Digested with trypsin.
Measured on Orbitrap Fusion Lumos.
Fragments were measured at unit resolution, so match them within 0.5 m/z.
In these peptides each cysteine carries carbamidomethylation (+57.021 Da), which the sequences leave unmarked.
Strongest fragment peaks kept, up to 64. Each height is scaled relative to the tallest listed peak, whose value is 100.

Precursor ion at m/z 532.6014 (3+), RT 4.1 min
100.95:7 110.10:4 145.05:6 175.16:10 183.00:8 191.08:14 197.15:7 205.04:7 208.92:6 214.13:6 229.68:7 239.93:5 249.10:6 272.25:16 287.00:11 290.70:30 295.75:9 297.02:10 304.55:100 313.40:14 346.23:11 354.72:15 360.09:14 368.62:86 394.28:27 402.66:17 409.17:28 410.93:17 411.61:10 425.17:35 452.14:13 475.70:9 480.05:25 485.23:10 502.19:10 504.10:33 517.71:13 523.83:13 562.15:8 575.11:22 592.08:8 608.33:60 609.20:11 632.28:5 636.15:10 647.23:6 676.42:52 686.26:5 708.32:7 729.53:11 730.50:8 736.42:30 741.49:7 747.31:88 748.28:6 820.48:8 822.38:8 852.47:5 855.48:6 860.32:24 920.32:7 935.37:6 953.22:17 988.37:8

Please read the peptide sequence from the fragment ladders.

The precursor, m/z 532.6014 with charge state 3+, has neutral mass 1594.782 Da.

The y series is read from the C-terminus and starts from water plus a proton (19.018):
y1 175.16: +156.14 = R
y? 504.10: +328.94 = residues not identified by this step
y? 575.11: +71.01 = A
y? 676.42: +101.31 = T
y? 747.31: +70.89 = A
y? 860.32: +113.01 = L/I
y? 988.37: +128.05 = K/Q
Gap from the last y ion to MH+: 607.42 = residues not identified by this step

b series (read from the N-terminus; start 1.007, a proton):
b2 272.25: +271.24 = a gap (could be D + R, in either order)
b3 409.17: +136.92 = H
b4 480.05: +70.88 = A
b5 608.33: +128.28 = K/Q
b6 736.42: +128.09 = K/Q
b8 920.32: +183.90 = a gap (could be A + L/I, or P + S, in either order)

Putting the steps together: {271.24}HA(K/Q)(K/Q)LATA{328.94}R. This is not a full sequence. L stands for leucine or isoleucine, which have the same mass.

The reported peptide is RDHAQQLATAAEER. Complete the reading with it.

The gap of 271.24 is RD, calculated 271.128.
The gap of 328.94 is AEE, calculated 329.122.
Calculated mass 1594.781 Da; observed 1594.782 Da.

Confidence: 0.99
Interpreted peaks: 175.16 y1, 504.10 y4, 575.11 y5, 676.42 y6, 747.31 y7, 860.32 y8, 988.37 y9, 272.25 b2, 409.17 b3, 205.04 b3^2, 480.05 b4, 608.33 b5, 304.55 b5^2, 736.42 b6, 368.62 b6^2, 425.17 b7^2, 920.32 b8, 502.19 b9-H2O^2, 708.32 a6, 110.10 imm H, 609.20 b5+i, 748.28 y7+i